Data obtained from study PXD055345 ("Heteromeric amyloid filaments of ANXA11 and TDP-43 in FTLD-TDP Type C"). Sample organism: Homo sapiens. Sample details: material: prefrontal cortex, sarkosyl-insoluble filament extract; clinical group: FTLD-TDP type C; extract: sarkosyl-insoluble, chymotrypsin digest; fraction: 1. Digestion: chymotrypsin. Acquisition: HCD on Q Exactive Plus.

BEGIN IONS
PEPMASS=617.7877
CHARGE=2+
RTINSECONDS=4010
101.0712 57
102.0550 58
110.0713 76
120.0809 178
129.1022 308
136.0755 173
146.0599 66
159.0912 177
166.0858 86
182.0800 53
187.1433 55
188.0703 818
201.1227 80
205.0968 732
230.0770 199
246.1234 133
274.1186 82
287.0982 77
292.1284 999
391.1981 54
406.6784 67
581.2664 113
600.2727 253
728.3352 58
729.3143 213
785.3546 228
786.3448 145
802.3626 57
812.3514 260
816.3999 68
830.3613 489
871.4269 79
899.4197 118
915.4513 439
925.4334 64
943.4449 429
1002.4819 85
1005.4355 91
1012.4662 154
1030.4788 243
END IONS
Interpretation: NRDVDETISW
Match probability: 0.99
Modifications: none
Backbone bonds with an ion: 5 of 9
Stretches of unproven order: N1-D5
Peak identities:
102.06 → immonium E
159.09 → immonium W
201.12 → internal IS
205.10 → y1
274.12 → y2-H2O
292.13 → y2
406.68 → b7-H2O^2+
600.27 → b5
729.31 → b6
802.36 → a7
812.35 → b7-H2O
830.36 → b7
915.45 → a8
925.43 → b8-H2O
943.44 → b8
1002.48 → a9
1012.47 → b9-H2O
1030.48 → b9